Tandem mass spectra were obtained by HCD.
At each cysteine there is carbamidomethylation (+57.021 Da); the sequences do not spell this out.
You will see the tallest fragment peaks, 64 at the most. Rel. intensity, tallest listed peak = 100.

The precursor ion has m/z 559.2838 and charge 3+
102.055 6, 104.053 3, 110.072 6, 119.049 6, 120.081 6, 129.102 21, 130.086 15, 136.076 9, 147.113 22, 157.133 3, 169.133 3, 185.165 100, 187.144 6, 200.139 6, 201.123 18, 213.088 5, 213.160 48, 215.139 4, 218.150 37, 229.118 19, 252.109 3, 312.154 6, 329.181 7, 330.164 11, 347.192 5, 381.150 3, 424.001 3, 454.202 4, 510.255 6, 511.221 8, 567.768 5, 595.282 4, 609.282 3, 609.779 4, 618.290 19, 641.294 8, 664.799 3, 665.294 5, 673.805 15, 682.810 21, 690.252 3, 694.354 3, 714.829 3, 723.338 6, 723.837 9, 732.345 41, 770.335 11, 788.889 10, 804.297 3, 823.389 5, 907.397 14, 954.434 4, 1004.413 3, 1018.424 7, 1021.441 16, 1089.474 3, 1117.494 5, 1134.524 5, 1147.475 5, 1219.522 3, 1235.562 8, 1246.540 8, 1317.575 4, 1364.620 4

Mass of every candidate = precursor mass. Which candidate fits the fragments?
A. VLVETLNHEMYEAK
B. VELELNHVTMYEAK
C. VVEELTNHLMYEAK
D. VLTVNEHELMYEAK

Best fit: A
The counts of b and y ions that match are 19 for A, 7 for B, 6 for C and 8 for D.

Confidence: almost certain
Peak identities:
a2 185.165
b2 213.160
y12^2+ 732.345
y2 218.150
y1 147.113
y1-18 129.102
y11^2+ 682.810
y10^2+ 618.290
int VE 229.118
y2-17 201.123
y8 1021.441
y1-17 130.086
y11-18^2+ 673.805
y7 907.397
y6 770.335
y3-17 330.164
y13^2+ 788.889
immonium Y 136.076
y12-17^2+ 723.837
y5 641.294
y8^2+ 511.221
y10 1235.562
y3-18 329.181
y2-18 200.139
immonium H 110.072
immonium E 102.055
int TL-28 187.144
y4 510.255
y12-18^2+ 723.338
y9-17 1117.494
y3 347.192
y9 1134.524
y9^2+ 567.768
int TL 215.139
y11 1364.620
y10-17^2+ 609.779
y7^2+ 454.202
int NH 252.109
y10-18^2+ 609.282
int NHE 381.150
y8-17 1004.413
immonium M 104.053